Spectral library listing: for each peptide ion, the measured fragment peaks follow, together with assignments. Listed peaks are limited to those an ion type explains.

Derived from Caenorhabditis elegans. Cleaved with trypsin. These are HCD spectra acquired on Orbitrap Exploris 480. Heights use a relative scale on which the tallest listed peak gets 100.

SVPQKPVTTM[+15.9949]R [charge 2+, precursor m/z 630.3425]
159.11	22	a2
187.11	5	b2
354.21	26	int PQK
424.74	8	y7^2+
505.29	30	y9-64^2+
524.24	2	y4
528.78	5	y9-17^2+
537.29	100	y9^2+
546.25	3	int PVTTM[+15.9949]
598.34	8	precursor-64^2+
656.37	25	y6-64
720.37	65	y6
784.46	8	y7-64
848.47	13	y7
976.52	5	y8
1009.58	9	y9-64
1073.58	14	y9
Match probability: 0.98

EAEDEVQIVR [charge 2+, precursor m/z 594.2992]
158.09	12	y1-17
173.09	33	a2
175.12	100	y1
183.08	34	b2-18
201.09	19	b2
227.06	11	int ED-18
245.08	31	int ED
274.19	28	y2
312.12	12	b3-18
387.27	25	y3
427.14	16	b4-18
498.30	12	y4-17
515.33	60	y4
556.18	15	b5-18
614.40	50	y5
725.43	6	y6-18
743.44	30	y6
858.46	56	y7
987.50	49	y8
Match probability: 0.99